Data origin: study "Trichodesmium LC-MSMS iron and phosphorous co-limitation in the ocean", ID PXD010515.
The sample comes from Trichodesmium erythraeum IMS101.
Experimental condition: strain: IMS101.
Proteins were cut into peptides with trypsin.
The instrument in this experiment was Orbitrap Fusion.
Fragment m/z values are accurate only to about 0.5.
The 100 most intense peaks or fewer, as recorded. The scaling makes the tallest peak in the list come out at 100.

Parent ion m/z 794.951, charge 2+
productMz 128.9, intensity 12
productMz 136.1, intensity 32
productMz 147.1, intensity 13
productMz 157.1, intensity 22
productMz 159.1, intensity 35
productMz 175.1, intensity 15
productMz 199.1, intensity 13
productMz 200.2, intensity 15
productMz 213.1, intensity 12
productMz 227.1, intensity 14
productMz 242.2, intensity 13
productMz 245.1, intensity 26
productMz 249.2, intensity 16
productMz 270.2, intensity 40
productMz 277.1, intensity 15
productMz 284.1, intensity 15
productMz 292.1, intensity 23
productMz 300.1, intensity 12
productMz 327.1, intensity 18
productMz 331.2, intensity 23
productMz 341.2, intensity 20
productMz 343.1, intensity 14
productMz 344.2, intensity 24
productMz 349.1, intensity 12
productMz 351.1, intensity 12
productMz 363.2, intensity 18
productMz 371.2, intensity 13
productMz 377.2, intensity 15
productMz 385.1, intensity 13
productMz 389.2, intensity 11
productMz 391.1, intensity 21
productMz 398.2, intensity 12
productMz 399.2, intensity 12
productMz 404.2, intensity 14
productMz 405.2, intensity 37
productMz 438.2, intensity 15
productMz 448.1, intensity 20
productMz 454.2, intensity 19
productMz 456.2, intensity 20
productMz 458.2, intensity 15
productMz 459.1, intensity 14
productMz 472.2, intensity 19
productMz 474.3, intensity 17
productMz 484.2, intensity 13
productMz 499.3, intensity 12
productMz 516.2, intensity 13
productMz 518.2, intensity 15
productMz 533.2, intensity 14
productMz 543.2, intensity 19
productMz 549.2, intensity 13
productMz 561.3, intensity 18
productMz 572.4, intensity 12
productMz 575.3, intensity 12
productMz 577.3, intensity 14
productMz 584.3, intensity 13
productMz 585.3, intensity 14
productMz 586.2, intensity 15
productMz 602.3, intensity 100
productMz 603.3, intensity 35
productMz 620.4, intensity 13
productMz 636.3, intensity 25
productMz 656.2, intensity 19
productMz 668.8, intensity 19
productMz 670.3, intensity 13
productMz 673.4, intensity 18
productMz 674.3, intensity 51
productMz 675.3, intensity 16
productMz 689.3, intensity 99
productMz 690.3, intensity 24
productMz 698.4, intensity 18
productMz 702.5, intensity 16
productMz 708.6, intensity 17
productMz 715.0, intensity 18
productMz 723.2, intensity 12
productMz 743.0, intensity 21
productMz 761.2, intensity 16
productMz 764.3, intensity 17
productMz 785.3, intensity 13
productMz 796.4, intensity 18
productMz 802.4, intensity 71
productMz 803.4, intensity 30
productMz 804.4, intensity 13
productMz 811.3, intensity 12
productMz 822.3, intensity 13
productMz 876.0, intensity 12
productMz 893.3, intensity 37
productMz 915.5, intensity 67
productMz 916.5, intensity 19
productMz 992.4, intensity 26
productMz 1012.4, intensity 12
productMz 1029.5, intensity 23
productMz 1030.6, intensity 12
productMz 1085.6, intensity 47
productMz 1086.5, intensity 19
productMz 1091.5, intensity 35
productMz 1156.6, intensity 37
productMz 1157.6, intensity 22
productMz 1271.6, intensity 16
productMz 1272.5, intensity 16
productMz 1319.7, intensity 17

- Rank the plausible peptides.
  1. GVIYAGLIISPTGEAK (0.99)

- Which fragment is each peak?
  136.1 imm Y, 147.1 y1, 157.1 b2, 242.2 a3, 270.2 b3, 404.2 y4, 405.2 a4, 458.2 y9(2+), 533.2 a6, 543.2 b6-H2O or y11(2+), 561.3 b6, 584.3 y6-H2O, 585.3 y6-NH3, 602.3 y6, 603.3 y6 iso1, 674.3 b7, 675.3 b7 iso1, 689.3 y7, 690.3 y7 iso1, 802.4 y8, 803.4 y8 iso1, 915.5 y9, 916.5 y9 iso1, 1085.6 y11, 1086.5 y11 iso1, 1156.6 y12, 1157.6 y12 iso1, 1319.7 y13